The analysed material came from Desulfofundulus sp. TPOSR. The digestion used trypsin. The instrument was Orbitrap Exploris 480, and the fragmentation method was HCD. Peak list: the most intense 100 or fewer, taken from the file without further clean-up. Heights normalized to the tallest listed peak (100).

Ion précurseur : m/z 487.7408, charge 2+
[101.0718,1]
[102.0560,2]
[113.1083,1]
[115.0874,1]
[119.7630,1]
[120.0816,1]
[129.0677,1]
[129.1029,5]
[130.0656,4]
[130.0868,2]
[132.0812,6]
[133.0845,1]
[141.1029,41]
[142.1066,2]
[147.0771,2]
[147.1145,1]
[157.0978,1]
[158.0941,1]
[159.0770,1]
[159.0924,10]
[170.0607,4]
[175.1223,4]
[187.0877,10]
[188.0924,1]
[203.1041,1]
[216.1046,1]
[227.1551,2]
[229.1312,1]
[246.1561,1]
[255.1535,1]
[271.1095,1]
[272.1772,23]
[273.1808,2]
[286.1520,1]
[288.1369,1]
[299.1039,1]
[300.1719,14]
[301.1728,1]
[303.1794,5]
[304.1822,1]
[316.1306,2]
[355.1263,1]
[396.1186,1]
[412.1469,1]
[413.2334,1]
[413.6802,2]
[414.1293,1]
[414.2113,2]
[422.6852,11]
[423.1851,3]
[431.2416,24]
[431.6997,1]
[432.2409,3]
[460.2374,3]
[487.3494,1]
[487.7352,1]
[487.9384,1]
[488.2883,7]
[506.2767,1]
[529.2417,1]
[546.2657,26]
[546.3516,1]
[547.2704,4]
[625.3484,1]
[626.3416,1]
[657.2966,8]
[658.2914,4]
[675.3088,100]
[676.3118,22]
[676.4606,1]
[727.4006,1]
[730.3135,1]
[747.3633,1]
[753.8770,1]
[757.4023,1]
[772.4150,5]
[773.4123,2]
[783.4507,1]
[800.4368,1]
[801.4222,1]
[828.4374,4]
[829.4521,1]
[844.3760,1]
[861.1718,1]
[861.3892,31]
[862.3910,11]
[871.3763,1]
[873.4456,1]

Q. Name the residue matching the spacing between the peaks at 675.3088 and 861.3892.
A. They sit 186.0804 apart, and that matches tryptophan (W) (residue mass 186.0793).

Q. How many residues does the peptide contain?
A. Peptide length = 8 residues.

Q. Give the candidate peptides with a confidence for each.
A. LWEDQGAR - high, 99%

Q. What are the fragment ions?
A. immonium Q at 101.0718 | immonium E at 102.0560 | internal GA at 129.0677 | y1-NH3 at 158.0941 | immonium W at 159.0924 | y1 at 175.1223 | y2-NH3 at 229.1312 | y2 at 246.1561 | a2 at 272.1772 | a2 iso1 at 273.1808 | y3-NH3 at 286.1520 | internal WE-CO at 288.1369 | b2 at 300.1719 | b2 iso1 at 301.1728 | y3 at 303.1794 | y3 iso1 at 304.1822 | internal WE at 316.1306 | y4-NH3 at 414.2113 | y7-NH3^2+ at 422.6852 | y7-NH3^2+ iso1 at 423.1851 | y4 at 431.2416 | y4 iso1 at 432.2409 | y5-NH3 at 529.2417 | y5 at 546.2657 | y5 iso1 at 547.2704 | y6-H2O at 657.2966 | y6 at 675.3088 | y6 iso1 at 676.3118 | y7 at 861.3892 | y7 iso1 at 862.3910

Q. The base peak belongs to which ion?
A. It is y6 at m/z 675.3088: the last 6 residues (EDQGAR), charge 1+.

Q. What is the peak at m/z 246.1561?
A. m/z 246.1561 = y2; the last 2 residues (AR), charge 1+.